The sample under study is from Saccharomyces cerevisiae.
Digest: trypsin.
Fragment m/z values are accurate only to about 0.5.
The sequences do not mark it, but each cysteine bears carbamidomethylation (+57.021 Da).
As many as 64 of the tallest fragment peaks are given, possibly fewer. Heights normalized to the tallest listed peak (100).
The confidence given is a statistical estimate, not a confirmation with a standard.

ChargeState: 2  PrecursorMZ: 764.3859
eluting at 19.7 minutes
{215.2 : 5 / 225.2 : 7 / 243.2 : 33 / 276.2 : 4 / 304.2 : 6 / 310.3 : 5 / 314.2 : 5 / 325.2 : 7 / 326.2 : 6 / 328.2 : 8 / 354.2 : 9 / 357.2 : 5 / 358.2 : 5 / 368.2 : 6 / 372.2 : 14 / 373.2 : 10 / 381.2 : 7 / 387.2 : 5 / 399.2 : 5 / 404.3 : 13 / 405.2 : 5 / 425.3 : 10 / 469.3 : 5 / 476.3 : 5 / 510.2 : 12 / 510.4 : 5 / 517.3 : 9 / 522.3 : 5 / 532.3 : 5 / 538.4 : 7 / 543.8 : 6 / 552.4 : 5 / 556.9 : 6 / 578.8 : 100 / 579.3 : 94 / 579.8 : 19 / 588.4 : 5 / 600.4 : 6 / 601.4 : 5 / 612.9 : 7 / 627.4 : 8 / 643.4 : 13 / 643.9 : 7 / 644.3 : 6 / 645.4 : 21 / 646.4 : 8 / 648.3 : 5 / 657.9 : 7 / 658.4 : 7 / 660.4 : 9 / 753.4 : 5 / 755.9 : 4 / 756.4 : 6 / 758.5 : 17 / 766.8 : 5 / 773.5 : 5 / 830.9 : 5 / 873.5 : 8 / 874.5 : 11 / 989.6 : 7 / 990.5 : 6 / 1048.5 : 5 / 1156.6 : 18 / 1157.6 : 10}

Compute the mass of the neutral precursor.
The m/z less the proton mass (1.00728), all multiplied by 2, is 1526.757 Da.

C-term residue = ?
Residue: lysine (K).

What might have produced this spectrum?
ELEPWDLQLQEK (firm, 99%)

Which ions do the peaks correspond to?
215.2 = a2, 225.2 = b2-H2O, 243.2 = b2, 276.2 = y2, 354.2 = b3-H2O, 372.2 = b3, 387.2 = y3-NH3, 404.3 = y3, 469.3 = b4, 517.3 = y4, 578.8 = y9 2+, 643.4 = y10 2+, 645.4 = y5, 646.4 = y5 M+1, 758.5 = y6, 873.5 = y7, 1156.6 = y9, 1157.6 = y9 M+1

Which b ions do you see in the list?
b2, b3 and b4.

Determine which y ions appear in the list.
y2, y3, y4, y5, y6, y7, y9 and y10.

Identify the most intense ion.
The signal at m/z 578.8 corresponds to y9 2+, namely the last 9 residues (PWDLQLQEK), charge 2+.